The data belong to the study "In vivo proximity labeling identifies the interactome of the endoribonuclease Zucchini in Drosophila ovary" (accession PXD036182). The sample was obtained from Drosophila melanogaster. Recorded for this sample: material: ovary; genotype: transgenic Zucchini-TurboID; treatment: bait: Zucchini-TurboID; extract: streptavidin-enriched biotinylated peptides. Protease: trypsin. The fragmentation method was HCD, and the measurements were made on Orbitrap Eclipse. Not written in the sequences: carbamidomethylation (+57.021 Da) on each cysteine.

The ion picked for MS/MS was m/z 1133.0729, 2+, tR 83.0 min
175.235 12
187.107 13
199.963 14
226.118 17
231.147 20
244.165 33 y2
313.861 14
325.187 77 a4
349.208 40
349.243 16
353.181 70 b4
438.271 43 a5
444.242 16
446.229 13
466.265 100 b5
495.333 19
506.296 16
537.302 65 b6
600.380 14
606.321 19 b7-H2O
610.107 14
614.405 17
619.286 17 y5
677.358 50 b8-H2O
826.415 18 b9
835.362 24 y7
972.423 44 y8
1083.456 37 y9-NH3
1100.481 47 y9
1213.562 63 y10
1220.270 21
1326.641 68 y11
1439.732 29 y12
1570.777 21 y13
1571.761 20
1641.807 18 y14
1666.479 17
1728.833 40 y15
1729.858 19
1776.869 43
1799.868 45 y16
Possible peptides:
1. (-17.03)-QGALIASAMILIQHTDQSCPK - firm, 99%
Formula: C97H161N27O31S2
Calculated monoisotopic mass: 2264.1293 Da
Error: +0.8 ppm
Share of listed intensity explained: 71%
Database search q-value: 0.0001